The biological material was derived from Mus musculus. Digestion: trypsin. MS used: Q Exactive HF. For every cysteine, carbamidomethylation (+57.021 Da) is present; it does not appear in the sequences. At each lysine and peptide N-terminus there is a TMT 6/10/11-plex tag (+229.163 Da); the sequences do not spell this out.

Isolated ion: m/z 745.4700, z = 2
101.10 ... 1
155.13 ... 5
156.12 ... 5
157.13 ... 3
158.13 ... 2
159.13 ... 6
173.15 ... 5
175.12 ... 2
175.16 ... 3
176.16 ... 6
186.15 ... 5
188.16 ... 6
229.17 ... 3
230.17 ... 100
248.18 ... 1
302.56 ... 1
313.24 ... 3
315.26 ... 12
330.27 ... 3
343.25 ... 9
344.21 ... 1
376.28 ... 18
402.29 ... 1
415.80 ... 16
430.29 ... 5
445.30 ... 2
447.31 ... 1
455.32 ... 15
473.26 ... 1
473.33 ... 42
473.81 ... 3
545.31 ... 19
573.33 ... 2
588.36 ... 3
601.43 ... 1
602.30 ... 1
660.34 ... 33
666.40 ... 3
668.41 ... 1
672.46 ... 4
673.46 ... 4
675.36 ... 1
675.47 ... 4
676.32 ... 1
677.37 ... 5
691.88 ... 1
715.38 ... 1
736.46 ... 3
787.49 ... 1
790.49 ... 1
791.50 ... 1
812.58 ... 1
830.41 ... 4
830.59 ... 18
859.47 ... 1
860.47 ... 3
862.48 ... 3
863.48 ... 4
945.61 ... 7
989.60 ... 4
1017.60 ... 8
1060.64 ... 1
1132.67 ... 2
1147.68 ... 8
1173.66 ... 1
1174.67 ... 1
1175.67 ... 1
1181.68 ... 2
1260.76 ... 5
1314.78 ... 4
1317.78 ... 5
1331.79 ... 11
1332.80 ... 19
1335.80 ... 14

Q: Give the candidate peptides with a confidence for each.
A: LSDDKPK (0.90)

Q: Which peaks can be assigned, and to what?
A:
m/z 230.17: whole tag
m/z 473.33: y2
m/z 660.34: b4
m/z 545.31: b3
m/z 376.28: y1
m/z 830.59: y3
m/z 455.32: y2-H2O
m/z 315.26: a1
m/z 343.25: b1
m/z 1147.68: y6
m/z 1017.60: b5
m/z 945.61: y4
m/z 430.29: b2
m/z 989.60: a5
m/z 736.46: precursor-H2O++
m/z 812.58: y3-H2O
m/z 1060.64: y5
m/z 402.29: a2

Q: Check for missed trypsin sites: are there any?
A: None present.

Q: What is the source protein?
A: Peptidyl-prolyl cis-trans isomerase FKBP3 (Fkbp3, Q62446), residues 90 to 96.